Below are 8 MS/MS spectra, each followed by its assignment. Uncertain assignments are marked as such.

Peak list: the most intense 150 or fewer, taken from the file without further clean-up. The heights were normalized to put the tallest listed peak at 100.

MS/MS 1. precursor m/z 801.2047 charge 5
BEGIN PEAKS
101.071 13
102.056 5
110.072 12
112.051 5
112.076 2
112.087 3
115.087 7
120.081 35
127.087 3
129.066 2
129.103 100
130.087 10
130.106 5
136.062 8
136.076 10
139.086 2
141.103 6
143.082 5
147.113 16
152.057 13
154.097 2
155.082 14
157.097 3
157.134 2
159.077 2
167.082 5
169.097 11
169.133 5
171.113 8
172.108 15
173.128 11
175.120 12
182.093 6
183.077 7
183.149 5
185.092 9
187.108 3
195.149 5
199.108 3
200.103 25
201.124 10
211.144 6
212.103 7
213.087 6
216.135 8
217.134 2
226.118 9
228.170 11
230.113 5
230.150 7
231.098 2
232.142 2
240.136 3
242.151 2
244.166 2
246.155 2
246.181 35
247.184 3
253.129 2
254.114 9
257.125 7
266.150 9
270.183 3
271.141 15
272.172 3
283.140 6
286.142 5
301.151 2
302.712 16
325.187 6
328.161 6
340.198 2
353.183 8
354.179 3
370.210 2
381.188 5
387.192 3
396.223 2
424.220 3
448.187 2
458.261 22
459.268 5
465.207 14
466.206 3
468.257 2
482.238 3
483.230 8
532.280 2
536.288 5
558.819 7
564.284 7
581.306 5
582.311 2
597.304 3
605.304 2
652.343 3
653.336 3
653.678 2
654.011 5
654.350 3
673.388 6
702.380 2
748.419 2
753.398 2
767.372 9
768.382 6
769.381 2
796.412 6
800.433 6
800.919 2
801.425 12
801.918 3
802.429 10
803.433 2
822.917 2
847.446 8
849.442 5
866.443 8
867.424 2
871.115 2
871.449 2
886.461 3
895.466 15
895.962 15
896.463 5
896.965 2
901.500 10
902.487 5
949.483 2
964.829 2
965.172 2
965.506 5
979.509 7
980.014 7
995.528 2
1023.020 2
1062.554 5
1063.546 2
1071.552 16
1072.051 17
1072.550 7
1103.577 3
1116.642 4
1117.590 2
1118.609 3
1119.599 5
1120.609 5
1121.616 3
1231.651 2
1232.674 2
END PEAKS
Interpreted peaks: y1 +K (147.113) | y2 +V (246.181) | y4 +PD (458.261) | y6 +SK (673.388) | y8 +VE (901.500) | y10 +SK (1116.642) | y10 2+ (558.819) | y11 +D (1231.651) | y13 2+ +TA (702.380) | y15 2+ +ST (796.412) | y17 2+ +PT (895.466) | y17 3+ (597.304) | b2 +QA (200.103) | b3 +A (271.141) | b18 3+ (653.336) | b19 2+ +S (1023.020) | b20 2+ +P (1071.552) | y1-H2O (129.103) | y1-NH3 (130.087) | y2-H2O (228.170) | y17-H2O 2+ (886.461) | y21-H2O 2+ (1062.554) | b2-H2O (182.093) | b2-NH3 (183.077) | b3-H2O (253.129) | b3-NH3 (254.114) | b4-H2O (381.188) | b5-H2O (482.238) | b6-H2O (581.306) | b7-H2O (652.343) | b8-H2O (767.372) | b9-H2O (866.443) | b9-NH3 (867.424) | b10-NH3 (995.528) | a1 (101.071) | a2 (172.108) | int. PAP (266.150) | int. AQT-H2O (283.140) | int. VAD (286.142) | int. AQT (301.151) | int. PVQ (325.187) | int. PSPA (353.183) | imm E (102.056) | y1-H2O M+1 (130.106) | y2 M+1 (247.184) | y4 M+1 (459.268) | b6-H2O M+1 (582.311) | b8-H2O M+1 (768.382) | b8-H2O M+2 (769.381) | y17 2+ M+1 (895.962) | y17 2+ M+2 (896.463) | y17 2+ M+3 (896.965) | b20 2+ M+1 (1072.051) | b20 2+ M+2 (1072.550)
Likeliest peptide: QAAQTVADVKS[Phospho]PVQQTKPSPAPTSTTADSKVESKPDVK (confidence 0.60); alternatively QAAQTVADVKSPVQQTKPS[Phospho]PAPTSTTADSKVESKPDVK (confidence 0.10); alternatively QAAQT[Phospho]VADVKSPVQQTKPSPAPTSTTADSKVESKPDVK (confidence 0.10); alternatively QAAQTVADVKSPVQQT[Phospho]KPSPAPTSTTADSKVESKPDVK (confidence 0.10)

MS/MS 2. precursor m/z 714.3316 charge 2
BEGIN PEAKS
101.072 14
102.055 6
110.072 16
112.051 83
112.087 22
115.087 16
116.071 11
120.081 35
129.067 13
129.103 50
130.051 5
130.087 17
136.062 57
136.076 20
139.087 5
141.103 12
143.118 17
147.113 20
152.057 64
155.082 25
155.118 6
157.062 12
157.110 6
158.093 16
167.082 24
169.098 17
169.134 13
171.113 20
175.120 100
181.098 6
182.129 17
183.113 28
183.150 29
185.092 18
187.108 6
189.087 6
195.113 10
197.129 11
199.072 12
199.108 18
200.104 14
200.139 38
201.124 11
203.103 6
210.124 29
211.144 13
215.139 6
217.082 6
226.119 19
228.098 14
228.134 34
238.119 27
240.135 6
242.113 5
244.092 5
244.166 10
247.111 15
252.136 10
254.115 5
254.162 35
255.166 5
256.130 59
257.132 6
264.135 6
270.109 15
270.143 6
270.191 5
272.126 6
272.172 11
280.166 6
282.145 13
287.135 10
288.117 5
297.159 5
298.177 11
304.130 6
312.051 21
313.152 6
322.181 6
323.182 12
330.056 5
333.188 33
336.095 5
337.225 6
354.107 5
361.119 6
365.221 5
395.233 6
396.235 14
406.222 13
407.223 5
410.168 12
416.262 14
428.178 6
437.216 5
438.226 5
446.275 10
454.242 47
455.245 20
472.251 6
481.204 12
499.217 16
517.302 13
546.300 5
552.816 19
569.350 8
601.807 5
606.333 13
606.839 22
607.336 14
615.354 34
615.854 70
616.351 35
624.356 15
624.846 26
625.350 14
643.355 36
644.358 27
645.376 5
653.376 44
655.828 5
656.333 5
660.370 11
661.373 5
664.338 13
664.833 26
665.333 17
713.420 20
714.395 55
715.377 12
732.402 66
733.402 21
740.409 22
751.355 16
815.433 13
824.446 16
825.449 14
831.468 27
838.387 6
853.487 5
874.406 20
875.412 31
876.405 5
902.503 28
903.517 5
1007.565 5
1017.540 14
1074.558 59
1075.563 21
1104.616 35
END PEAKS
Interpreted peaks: y1 +R (175.120) | y3 +GT (333.188) | y4 +I (446.275) | y5 +A (517.302) | y6 +Q (645.376) | y7 +S (732.402) | y8 +V (831.468) | y9 +A (902.503) | y10 +D (1017.540) | y11 +G (1074.558) | b3 +SS[Phospho]V (354.107) | y1-H2O (157.110) | y1-NH3 (158.093) | b2-H3PO4 (157.062) | b3-H3PO4 (256.130) | b3-H2O (336.095) | b4-H3PO4 (313.152) | b5-H3PO4 (428.178) | b6-H3PO4 (499.217) | int. GDA (244.092) | int. VGD (272.126) | int. SQA (287.135) | imm Q (101.072) | imm R-NH3 (112.087) | b3-H3PO4 M+1 (257.132) | y7 M+1 (733.402) | y11 M+1 (1075.563)
Likeliest peptide: SS[Phospho]VGDAVSQAIGTR (confidence 0.50); alternatively S[Phospho]SVGDAVSQAIGTR (confidence 0.50)

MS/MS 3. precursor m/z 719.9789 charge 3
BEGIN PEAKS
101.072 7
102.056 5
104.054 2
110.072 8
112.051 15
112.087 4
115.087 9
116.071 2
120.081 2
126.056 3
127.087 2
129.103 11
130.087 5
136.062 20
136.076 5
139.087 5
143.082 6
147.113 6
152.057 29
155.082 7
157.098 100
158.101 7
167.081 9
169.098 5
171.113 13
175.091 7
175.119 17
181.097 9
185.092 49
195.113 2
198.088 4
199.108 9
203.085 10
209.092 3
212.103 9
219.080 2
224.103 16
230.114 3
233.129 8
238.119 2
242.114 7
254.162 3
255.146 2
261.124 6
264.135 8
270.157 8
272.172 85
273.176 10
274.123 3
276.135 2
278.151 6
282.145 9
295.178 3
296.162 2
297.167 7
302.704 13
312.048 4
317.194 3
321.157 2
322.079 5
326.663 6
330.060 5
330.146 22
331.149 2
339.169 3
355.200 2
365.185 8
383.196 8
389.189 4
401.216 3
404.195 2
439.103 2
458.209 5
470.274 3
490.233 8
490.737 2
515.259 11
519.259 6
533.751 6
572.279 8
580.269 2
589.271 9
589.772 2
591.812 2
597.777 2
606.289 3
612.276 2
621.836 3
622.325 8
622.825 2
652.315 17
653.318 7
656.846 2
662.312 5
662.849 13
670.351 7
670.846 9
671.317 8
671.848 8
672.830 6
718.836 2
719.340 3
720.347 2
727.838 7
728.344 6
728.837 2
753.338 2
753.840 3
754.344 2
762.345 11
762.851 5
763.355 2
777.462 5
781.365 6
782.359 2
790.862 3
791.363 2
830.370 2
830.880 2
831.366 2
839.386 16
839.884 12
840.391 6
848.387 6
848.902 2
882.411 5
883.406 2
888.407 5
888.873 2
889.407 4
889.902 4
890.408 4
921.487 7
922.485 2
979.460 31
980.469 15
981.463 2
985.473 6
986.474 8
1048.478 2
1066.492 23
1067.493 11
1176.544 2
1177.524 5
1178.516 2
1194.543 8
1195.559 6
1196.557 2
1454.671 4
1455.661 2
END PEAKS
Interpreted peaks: y1 +R (175.119) | y2 +P (272.172) | y3 +E (401.216) | y4 +N (515.259) | y5 +H (652.315) | y5 2+ (326.663) | y6 +E (781.365) | y7 +T (882.411) | y8 +P (979.460) | y8 2+ (490.233) | y9 +S (1066.492) | y9 2+ (533.751) | y10 +Q (1194.543) | y10 2+ (597.777) | y12 +PY (1454.671) | y12 2+ (727.838) | b2 +SP (185.092) | b3 +P (282.145) | b4 +T (383.196) | y2-H2O (254.162) | y2-NH3 (255.146) | y9-H2O (1048.478) | y10-H2O (1176.544) | y10-NH3 (1177.524) | y10-NH3 2+ (589.271) | y13-H3PO4 2+ (762.345) | y14-H3PO4 2+ (790.862) | y15-H3PO4 2+ (839.386) | b2-H2O (167.081) | b3-H2O (264.135) | b4-H2O (365.185) | b6-H2O (519.259) | b7-H3PO4 (606.289) | b16-H3PO4 2+ (830.370) | a2 (157.098) | a4 (355.200) | int. PG-CO (127.087) | int. PG (155.082) | int. PT-CO (171.113) | int. PT-H2O (181.097) | int. PP (195.113) | int. PT (199.108) | int. PY-CO (233.129) | int. PY (261.124) | int. PPT-H2O (278.151) | int. PPT (296.162) | int. PGS[Phospho] (322.079) | imm Q (101.072) | imm E (102.056) | imm H (110.072) | imm R-NH3 (112.087) | imm Y (136.076) | a2 M+1 (158.101) | y2 M+1 (273.176) | y8 2+ M+1 (490.737) | y10-NH3 2+ M+1 (589.772) | y5 M+1 (653.318) | y12 2+ M+1 (728.344) | y13-H3PO4 2+ M+1 (762.851) | y13-H3PO4 2+ M+2 (763.355) | y14-H3PO4 2+ M+1 (791.363) | y15-H3PO4 2+ M+1 (839.884) | y15-H3PO4 2+ M+2 (840.391) | y8 M+1 (980.469) | y9 M+1 (1067.493)
Likeliest peptide: SPPTPGS[Phospho]PYQSPTEHNEPR (confidence 0.99)

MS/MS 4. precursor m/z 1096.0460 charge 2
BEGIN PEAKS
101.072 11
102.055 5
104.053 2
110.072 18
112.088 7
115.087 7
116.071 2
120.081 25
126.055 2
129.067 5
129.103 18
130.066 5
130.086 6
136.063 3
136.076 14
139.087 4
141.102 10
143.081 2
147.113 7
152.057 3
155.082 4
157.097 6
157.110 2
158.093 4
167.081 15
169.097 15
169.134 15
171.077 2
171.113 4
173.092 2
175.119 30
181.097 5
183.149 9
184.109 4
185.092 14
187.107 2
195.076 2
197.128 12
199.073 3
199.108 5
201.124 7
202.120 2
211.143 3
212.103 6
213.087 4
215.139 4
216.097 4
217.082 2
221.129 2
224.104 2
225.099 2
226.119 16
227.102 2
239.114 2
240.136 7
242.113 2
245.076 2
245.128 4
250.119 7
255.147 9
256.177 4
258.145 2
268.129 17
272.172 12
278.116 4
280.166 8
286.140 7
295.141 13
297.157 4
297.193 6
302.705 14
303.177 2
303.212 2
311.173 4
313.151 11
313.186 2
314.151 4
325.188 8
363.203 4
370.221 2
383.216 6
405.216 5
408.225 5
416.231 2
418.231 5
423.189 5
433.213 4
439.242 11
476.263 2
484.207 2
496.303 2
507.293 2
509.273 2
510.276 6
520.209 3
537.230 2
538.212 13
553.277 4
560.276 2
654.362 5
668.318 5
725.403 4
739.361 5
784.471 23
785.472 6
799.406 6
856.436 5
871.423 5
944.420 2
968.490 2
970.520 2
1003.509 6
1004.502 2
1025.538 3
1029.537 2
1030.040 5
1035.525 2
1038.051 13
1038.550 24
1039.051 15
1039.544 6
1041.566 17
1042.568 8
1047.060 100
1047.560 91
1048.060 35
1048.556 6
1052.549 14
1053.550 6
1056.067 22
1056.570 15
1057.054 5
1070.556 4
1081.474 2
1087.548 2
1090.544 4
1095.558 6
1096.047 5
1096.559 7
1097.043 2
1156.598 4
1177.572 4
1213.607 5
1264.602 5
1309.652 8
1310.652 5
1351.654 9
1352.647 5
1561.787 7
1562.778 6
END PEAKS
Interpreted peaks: y1 +R (175.119) | y2 +P (272.172) | y8 (784.471) | y11 +AAD (1041.566) | y12 +D (1156.598) | b2 +RV (256.177) | b3 +N (370.221) | y1-H2O (157.110) | y1-NH3 (158.093) | y2-NH3 (255.147) | b4-H3PO4 (439.242) | b5-H3PO4 (510.276) | b10-H3PO4 (1052.549) | b13-H3PO4 (1309.652) | precursor-H3PO4 2+ (1047.060) | precursor 2+ (1096.047) | int. GSP-H2O (224.104) | int. LGS-H2O (240.136) | int. GSP (242.113) | int. LGS (258.145) | int. VDA (286.140) | imm R-NH3 (112.088) | y8 M+1 (785.472) | y11 M+1 (1042.568) | precursor-H3PO4 2+ M+1 (1047.560) | precursor-H3PO4 2+ M+2 (1048.060) | precursor-H3PO4 2+ M+3 (1048.556) | b10-H3PO4 M+1 (1053.550) | b13-H3PO4 M+1 (1310.652)
Likeliest peptide: RVNS[Phospho]ATNIVDAADAAILGSPR (confidence 0.85); alternatively RVNSAT[Phospho]NIVDAADAAILGSPR (confidence 0.05)

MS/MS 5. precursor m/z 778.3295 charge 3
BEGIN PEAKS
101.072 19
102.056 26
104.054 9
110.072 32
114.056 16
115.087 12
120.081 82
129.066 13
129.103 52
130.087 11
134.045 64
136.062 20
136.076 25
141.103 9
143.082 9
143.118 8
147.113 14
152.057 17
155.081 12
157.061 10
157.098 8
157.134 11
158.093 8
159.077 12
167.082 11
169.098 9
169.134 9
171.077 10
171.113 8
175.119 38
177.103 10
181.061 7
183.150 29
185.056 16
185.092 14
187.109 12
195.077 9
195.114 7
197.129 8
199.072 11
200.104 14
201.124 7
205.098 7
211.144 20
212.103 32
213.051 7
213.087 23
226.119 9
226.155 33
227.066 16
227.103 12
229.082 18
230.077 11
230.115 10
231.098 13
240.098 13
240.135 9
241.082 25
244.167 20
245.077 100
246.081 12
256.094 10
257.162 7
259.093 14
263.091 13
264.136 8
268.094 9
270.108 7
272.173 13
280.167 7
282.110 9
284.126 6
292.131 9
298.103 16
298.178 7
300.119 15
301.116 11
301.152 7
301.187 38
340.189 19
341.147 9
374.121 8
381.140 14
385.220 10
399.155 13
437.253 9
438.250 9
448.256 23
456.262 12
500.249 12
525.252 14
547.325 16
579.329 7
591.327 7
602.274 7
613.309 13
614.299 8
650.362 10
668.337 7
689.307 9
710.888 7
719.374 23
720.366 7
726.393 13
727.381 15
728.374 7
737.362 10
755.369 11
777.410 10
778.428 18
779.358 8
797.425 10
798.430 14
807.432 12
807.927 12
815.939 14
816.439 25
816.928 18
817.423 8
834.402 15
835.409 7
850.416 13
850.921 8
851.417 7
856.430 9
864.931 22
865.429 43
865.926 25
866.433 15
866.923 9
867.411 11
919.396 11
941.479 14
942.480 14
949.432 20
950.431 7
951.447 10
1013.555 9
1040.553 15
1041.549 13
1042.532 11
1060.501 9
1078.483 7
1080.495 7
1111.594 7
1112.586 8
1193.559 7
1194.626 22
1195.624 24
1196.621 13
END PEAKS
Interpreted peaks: y1 +K (147.113) | y2 +P (244.167) | y3 +G (301.187) | y4 +F (448.256) | y5 +V (547.325) | y7 +GD (719.374) | y8 +D (834.402) | y9 +D (949.432) | b2 +KQ (257.162) | b3 +Q (385.220) | b4 +A (456.262) | b6 +PD (668.337) | b7 +S (755.369) | y1-H2O (129.103) | y1-NH3 (130.087) | y2-H2O (226.155) | b2-NH3 (240.135) | b2-H2O 2+ (120.081) | b4-H2O (438.250) | b7-H2O (737.362) | imm Q (101.072) | imm E (102.056) | y8 M+1 (835.409) | y9 M+1 (950.431)
Likeliest peptide: KQQAPDSFAS[Phospho]DEDDGDVFGPK (confidence 0.85); alternatively KQQAPDS[Phospho]FASDEDDGDVFGPK (confidence 0.05)

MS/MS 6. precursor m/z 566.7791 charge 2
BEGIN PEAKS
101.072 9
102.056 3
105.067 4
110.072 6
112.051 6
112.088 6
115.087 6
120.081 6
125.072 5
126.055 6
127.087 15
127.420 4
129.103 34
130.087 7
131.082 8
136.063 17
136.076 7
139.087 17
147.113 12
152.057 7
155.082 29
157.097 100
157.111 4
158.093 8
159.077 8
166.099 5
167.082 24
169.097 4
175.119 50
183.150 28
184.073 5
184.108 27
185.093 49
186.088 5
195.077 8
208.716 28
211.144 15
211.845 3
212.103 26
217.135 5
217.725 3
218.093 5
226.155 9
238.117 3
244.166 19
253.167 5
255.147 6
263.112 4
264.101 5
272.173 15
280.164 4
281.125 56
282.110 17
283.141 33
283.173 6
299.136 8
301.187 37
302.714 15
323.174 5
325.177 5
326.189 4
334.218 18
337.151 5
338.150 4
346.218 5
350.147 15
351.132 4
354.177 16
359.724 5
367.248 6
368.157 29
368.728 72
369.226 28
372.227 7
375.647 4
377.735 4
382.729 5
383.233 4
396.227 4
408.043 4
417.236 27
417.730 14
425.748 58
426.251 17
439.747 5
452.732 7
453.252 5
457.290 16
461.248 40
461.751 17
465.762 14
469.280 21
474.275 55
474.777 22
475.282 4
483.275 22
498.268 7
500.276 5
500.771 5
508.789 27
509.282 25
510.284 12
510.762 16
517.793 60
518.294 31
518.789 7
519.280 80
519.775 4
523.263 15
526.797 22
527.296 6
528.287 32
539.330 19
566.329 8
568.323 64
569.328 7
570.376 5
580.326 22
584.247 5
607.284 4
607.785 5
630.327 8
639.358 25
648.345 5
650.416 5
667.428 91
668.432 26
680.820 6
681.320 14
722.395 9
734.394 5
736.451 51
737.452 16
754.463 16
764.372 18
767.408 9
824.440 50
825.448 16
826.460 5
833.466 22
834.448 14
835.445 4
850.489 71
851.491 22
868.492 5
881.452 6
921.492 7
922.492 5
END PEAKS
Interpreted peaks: y1 +K (147.113) | y2 +P (244.166) | y3 +G (301.187) | y4 +R (457.290) | y5 +L (570.376) | y6 +P (667.428) | y6 2+ (334.218) | y9 2+ +PNS[Phospho] (523.263) | b2 +SP (185.093) | b3 +N (299.136) | y1-H2O (129.103) | y1-NH3 (130.087) | y2-H2O (226.155) | y7-H3PO4 (736.451) | y7-H3PO4 2+ (368.728) | y8-H3PO4 (850.489) | y8-H3PO4 2+ (425.748) | y9-H3PO4 2+ (474.275) | b2-H2O (167.082) | b3-H2O (281.125) | b3-NH3 (282.110) | b4-H3PO4 (368.157) | b7-H3PO4 (734.394) | a2 (157.097) | precursor-H3PO4 2+ (517.793) | int. GP-CO (127.087) | int. GP (155.082) | int. PL-CO (183.150) | int. PN-CO (184.108) | int. PL (211.144) | int. PN (212.103) | int. PLR (367.248) | imm R-NH3 (112.088) | y7-H3PO4 2+ M+1 (369.226) | y8-H3PO4 2+ M+1 (426.251) | y9-H3PO4 2+ M+1 (474.777) | y9-H3PO4 2+ M+2 (475.282) | precursor-H3PO4 2+ M+1 (518.294) | y6 M+1 (668.432) | y7-H3PO4 M+1 (737.452) | y8-H3PO4 M+1 (851.491)
Likeliest peptide: SPNS[Phospho]PLRGPK (confidence 0.99)

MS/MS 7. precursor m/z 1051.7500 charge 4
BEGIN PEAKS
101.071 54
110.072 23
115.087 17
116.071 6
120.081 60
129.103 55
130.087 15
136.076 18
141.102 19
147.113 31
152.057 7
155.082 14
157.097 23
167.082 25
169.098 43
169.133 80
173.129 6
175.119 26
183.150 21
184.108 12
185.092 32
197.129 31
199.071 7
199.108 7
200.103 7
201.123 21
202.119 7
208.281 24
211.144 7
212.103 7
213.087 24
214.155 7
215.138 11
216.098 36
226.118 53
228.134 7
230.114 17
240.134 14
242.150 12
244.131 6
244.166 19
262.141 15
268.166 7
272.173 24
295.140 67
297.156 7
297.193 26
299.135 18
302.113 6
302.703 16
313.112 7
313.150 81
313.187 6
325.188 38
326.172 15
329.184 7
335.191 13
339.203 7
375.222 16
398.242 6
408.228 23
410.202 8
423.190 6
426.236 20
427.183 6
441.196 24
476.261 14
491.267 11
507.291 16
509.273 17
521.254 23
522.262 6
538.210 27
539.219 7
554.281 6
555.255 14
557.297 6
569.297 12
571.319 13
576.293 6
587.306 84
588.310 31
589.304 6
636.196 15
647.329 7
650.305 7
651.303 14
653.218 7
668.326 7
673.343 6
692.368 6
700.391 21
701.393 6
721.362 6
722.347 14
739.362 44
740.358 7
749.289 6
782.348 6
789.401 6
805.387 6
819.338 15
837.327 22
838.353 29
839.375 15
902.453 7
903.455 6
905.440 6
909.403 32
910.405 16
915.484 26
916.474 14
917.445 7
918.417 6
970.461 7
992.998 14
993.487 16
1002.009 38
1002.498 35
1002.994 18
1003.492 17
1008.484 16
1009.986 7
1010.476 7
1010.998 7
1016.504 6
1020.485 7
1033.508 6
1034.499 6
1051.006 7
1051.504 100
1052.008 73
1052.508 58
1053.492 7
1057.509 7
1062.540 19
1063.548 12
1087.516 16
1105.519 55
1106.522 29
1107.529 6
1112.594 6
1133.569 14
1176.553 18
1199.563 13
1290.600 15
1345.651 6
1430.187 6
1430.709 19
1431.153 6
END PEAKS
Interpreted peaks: y1 +K (147.113) | y3 +TS (335.191) | y5 +GE (521.254) | y6 +E (650.305) | y8 +GM (838.353) | y9 +A (909.403) | y10 +V (1008.484) | y11 +P (1105.519) | y12 +A (1176.553) | y13 +N (1290.600) | y19 2+ (1002.498) | y28 2+ (1430.187) | b2 +QI (242.150) | b5 +S[Phospho]ED (653.218) | b7 +IA (837.327) | y1-H2O (129.103) | y1-NH3 (130.087) | y11-H2O (1087.516) | y19-H2O 2+ (993.487) | b5-NH3 (636.196) | b6-H3PO4 (668.326) | b6-NH3 (749.289) | b7-H3PO4 (739.362) | b7-H2O (819.338) | a1 (101.071) | a2 (214.155) | int. PAG (226.118) | int. AGV (228.134) | int. VPA (268.166) | int. PSQ-H2O (295.140) | int. PSQ (313.150) | int. QPV (325.188) | int. AGVT (329.184) | int. APVA (339.203) | int. PSQP (410.202) | int. PAGVT (426.236) | int. PSQPV (509.273) | y5 M+1 (522.262) | y9 M+1 (910.405) | y19 2+ M+1 (1002.994) | y19 2+ M+2 (1003.492) | y11 M+1 (1106.522) | y11 M+2 (1107.529)
Likeliest peptide: QIS[Phospho]EDIAPSQPVPAGVTVVTMDDKLELNAPVAGMEGETSK (confidence 0.85)

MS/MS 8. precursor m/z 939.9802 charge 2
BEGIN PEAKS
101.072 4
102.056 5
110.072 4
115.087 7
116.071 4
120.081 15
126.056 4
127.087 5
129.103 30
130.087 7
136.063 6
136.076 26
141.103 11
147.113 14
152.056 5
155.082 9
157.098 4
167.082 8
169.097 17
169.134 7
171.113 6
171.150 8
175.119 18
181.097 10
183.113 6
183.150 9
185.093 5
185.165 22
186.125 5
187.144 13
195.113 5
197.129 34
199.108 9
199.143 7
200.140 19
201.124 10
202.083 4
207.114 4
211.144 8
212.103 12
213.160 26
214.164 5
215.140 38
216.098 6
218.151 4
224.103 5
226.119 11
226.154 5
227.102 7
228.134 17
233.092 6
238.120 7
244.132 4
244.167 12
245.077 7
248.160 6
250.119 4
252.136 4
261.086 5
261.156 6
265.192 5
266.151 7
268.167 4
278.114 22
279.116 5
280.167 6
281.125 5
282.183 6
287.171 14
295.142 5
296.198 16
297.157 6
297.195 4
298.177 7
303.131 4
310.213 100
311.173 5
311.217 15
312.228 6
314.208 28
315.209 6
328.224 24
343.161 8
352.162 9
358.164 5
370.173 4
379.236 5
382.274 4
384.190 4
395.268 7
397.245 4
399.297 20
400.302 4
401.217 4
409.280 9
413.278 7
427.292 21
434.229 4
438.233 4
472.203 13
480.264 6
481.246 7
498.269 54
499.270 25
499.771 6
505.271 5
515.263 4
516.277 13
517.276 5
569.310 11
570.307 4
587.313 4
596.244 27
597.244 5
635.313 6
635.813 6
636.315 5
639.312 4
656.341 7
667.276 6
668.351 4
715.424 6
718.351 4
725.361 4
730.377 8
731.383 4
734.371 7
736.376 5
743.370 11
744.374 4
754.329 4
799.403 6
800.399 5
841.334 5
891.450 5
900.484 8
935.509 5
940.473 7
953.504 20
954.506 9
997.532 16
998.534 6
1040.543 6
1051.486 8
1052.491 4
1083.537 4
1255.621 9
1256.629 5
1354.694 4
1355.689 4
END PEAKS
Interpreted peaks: y1 +K (147.113) | y2 +A (218.151) | y5 +PNS[Phospho] (596.244) | y6 +A (667.276) | y10 (1051.486) | b2 +LT (215.140) | b3 +L (328.224) | b4 +V (427.292) | y1-H2O (129.103) | y1-NH3 (130.087) | y2-H2O (200.140) | y2-NH3 (201.124) | y3-H3PO4 (287.171) | y4-H3PO4 (401.217) | y5-H3PO4 (498.269) | y6-H3PO4 (569.310) | y7-H3PO4 (656.341) | y8-H3PO4 (743.370) | y10-H3PO4 (953.504) | y11-H3PO4 (1040.543) | y13-H3PO4 (1255.621) | y14-H3PO4 (1354.694) | b2-H2O (197.129) | b3-H2O (310.213) | b4-H2O (409.280) | a2 (187.144) | a4 (399.297) | int. SPL-H2O (280.167) | int. TLV-H2O (296.198) | int. SPL (298.177) | int. TNS (303.131) | int. LVV (312.228) | int. TLV (314.208) | int. SSAP (343.161) | int. SAPN (370.173) | int. TLVV (413.278) | b3-H2O M+1 (311.217) | int. TLV M+1 (315.209) | a4 M+1 (400.302) | y5-H3PO4 M+1 (499.270) | y5 M+1 (597.244) | y8-H3PO4 M+1 (744.374) | y10-H3PO4 M+1 (954.506) | y10 M+1 (1052.491) | y13-H3PO4 M+1 (1256.629) | y14-H3PO4 M+1 (1355.689)
Likeliest peptide: LTLVVTNSPLSSAPNS[Phospho]AK (confidence 0.99)

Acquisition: The sample material stems from Neurospora crassa. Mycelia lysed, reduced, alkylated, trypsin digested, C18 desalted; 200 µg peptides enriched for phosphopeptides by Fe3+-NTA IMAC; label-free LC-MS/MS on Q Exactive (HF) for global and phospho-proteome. Enzyme: trypsin.